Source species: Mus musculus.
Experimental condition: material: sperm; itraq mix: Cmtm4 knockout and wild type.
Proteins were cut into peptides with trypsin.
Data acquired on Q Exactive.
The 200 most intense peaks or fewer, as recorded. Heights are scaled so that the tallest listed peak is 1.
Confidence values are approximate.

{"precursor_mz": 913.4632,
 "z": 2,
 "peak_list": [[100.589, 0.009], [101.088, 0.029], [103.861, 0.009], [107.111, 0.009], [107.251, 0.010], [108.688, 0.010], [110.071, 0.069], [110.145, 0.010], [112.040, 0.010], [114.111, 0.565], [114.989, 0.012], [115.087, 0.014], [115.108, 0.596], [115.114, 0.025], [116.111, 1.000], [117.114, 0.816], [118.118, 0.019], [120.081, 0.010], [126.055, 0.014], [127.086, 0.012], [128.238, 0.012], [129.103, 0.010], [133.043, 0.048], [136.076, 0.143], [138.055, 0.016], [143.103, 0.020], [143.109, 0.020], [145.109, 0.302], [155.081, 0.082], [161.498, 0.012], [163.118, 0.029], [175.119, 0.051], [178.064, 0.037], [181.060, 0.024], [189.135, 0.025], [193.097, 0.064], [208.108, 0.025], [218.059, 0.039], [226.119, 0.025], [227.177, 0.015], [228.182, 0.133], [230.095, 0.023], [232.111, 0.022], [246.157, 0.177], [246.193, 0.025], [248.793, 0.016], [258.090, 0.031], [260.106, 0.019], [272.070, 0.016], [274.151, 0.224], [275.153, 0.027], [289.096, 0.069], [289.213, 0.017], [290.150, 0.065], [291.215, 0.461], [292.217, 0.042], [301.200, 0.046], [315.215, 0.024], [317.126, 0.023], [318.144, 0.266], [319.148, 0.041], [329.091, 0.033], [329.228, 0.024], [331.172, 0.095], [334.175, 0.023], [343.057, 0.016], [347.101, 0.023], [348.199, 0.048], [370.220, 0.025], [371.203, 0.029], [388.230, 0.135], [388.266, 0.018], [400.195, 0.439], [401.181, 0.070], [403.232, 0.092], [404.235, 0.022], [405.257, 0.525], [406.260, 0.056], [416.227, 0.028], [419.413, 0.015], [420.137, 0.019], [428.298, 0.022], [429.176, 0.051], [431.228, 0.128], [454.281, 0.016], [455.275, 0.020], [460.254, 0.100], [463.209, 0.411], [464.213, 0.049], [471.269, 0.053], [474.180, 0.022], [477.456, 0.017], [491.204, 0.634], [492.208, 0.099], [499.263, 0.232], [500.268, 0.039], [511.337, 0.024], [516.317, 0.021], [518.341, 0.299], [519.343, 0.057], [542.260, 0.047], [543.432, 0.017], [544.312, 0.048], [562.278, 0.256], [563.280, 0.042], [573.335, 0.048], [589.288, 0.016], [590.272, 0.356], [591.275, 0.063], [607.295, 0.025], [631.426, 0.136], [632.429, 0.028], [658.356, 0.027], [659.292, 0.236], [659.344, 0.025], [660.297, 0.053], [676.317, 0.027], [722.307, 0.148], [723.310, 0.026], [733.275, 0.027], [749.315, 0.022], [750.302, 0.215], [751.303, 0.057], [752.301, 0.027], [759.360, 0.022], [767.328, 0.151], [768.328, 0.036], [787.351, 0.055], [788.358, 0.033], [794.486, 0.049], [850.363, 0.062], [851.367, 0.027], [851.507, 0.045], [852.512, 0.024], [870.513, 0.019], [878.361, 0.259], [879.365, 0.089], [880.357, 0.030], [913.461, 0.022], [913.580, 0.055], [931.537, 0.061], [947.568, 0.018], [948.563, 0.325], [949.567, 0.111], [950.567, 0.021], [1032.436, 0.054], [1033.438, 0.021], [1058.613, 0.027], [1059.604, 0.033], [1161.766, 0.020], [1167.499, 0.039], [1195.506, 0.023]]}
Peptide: (itraq4)-EGC(cam)VC(cam)QPGYLLNK(itraq4)
Certainty: 99%
Mods: an iTRAQ 4-plex tag on the N-terminus, carbamidomethylation on C3, carbamidomethylation on C5 and an iTRAQ 4-plex tag on K13
Calculated mass: 1824.9106 Da
Precursor error: +0.7 ppm
Explained intensity: 75%
Cleavages seen: 12 of 12
Stretches of unproven order: none
Peak labels:
291.215	y1
405.257	y2
518.341	y3
631.426	y4
794.486	y5
851.507	y6
948.563	y7
274.151	b1
331.172	b2
491.204	b3
590.272	b4
750.302	b5
878.361	b6
1032.436	b8
1195.506	b9
388.230	y2-NH3
931.537	y7-NH3
1059.604	y8-NH3
246.157	a1
463.209	a3
562.278	a4
722.307	a5
850.363	a6
1167.499	a9
913.461	parent 2+
127.086	int(PG-CO)
155.081	int(PG)
218.059	int(GC(cam))
226.119	int(QP)
227.177	int(LL)
232.111	int(C(cam)V-CO)
260.106	int(C(cam)V)
289.096	int(C(cam)Q)
317.126	int(GC(cam)V)
318.144	int(PGY)
334.175	int(GYL)
420.137	int(C(cam)VC(cam))
431.228	int(PGYL)
544.312	int(PGYLL)
658.356	int(PGYLLN)
133.043	Imm-C(cam)
136.076	Imm-Y
145.109	intact tag
114.111	reporter ion
115.108	reporter ion
115.114	reporter ion
116.111	reporter ion
117.114	reporter ion
118.118	reporter ion 13C
275.153	b1 13C
292.217	y1 13C
319.148	int(PGY) 13C
406.260	y2 13C
464.213	a3 13C
492.208	b3 13C
519.343	y3 13C
563.280	a4 13C
591.275	b4 13C
632.429	y4 13C
723.310	a5 13C
751.303	b5 13C
752.301	b5 13C2
851.367	a6 13C
852.512	y6 13C
879.365	b6 13C
949.567	y7 13C
950.567	y7 13C2
1033.438	b8 13C